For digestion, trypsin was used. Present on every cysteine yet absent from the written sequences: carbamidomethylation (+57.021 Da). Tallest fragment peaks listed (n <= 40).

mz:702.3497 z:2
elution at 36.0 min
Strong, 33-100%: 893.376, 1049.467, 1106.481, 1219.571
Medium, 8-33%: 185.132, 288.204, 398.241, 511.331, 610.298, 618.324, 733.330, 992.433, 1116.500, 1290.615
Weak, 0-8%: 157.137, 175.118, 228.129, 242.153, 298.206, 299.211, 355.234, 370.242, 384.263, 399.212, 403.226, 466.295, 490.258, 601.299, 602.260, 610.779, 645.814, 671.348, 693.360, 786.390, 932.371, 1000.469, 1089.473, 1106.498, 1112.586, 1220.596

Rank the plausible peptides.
{"IALGGVCDQSDIR": 0.99}

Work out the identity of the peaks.
a2 = 157.137, y1 = 175.118, b2 = 185.132, y2 = 288.204, b4 = 355.234, y3 = 403.226, y4 = 490.258, b6 = 511.331, y5-NH3 = 601.299, y11++ = 610.298, y5 = 618.324, y12++ = 645.814, b7 = 671.348, b8 = 786.390, y7 = 893.376, y8 = 992.433, y9 = 1049.467, y10-NH3 = 1089.473, y10 = 1106.481, b11 = 1116.500, y11 = 1219.571, y12 = 1290.615